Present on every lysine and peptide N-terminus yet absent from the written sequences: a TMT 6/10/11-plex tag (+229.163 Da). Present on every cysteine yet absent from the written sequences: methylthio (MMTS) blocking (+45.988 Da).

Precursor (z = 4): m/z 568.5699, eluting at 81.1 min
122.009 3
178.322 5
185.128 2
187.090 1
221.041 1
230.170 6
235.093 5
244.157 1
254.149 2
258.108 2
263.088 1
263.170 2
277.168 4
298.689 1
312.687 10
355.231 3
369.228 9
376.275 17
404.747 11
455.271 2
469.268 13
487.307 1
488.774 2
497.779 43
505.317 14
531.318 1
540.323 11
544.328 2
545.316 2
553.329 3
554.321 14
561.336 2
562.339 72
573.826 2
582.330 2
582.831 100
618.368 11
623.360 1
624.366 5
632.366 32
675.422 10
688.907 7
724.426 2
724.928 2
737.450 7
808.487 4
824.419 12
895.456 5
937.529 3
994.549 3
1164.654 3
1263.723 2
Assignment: VSHALAEGLGVIACIGEK
Estimated probability: 0.99
PTMs: only the fixed ones | Molecular formula: C94[13C]8H173N23[15N]2O28S2 | Precursor error: -1.2 ppm | Backbone bonds with an ion: 15 of 17 | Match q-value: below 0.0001 | Order not shown by the fragments: V1-H3
Fragment annotation: 376.275 y1; 505.317 y2; 562.339 y3; 675.422 y4; 824.419 y5; 895.456 y6; 553.329 b3; 277.168 b3^2+; 624.366 b4; 312.687 b4^2+; 737.450 b5; 369.228 b5^2+; 808.487 b6; 404.747 b6^2+; 937.529 b7; 469.268 b7^2+; 994.549 b8; 497.779 b8^2+; 554.321 b9^2+; 1164.654 b10; 582.831 b10^2+; 1263.723 b11; 632.366 b11^2+; 688.907 b12^2+; 724.426 b13^2+; 487.307 y2-H2O; 244.157 y2-H2O^2+; 544.328 y3-H2O; 545.316 y3-NH3; 488.774 b8-H2O^2+; 573.826 b10-H2O^2+; 623.360 b11-H2O^2+; 185.128 int AL; 221.041 int AC; 235.093 int CI-CO; 258.108 int AEG; 263.088 int CI; 230.170 intact tag; 724.928 b13^2+ iso1

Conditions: The sample was sourced from Mus musculus. Conditions of this sample: strain: C57BL/6J; material: quadriceps muscle; extract: TiO2 phosphopeptide enrichment (acetyl-lysine flow-through); sex: female; mixed groups: young, aged, aged + Corylin, pooled reference. enzyme=trypsin. These spectra were measured on Orbitrap Fusion Lumos.